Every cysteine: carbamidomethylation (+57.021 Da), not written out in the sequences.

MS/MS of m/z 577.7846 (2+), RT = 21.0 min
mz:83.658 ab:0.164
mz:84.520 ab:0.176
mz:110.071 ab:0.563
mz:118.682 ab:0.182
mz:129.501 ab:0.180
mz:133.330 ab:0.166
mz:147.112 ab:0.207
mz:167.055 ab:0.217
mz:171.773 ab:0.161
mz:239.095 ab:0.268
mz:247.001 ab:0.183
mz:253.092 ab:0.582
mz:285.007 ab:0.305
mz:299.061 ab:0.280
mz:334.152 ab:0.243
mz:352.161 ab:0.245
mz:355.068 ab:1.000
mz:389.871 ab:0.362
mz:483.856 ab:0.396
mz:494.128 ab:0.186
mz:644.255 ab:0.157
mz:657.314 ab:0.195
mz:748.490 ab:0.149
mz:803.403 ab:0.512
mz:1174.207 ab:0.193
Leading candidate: HDVPQCTAVK
Confidence: fairly confident
Alternative assignments: n/a
Elemental formula: C48H79N15O16S | Calculated monoisotopic mass: 1153.5550 Da | Precursor error: -0.3 ppm | Matched intensity: 32% | Backbone bonds with an ion: 3 of 9 | Species: Bacillus atrophaeus | Measured neutral mass: 1153.555 Da | Order not fixed by the main ion series: H1-D2, P4-V9
Fragment matches: 110.071 [immonium H], 147.112 [y1], 253.092 [b2], 334.152 [b3-H2O], 352.161 [b3], 803.403 [y7]

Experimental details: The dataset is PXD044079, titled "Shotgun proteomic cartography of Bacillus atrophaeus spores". organism=Bacillus atrophaeus ATCC 9372. Shotgun proteomics was used to catalogue the proteome of Bacillus atrophaeus spores, a biological indicator used to test decontamination procedures. Four spore protein samples were analysed. Conditions of this sample: strain: ATCC 9372; material: spores; extract: SDS-PAGE single band, trypsin digest. Enzymatic digestion was performed using trypsin. MS/MS acquired on Q Exactive HF.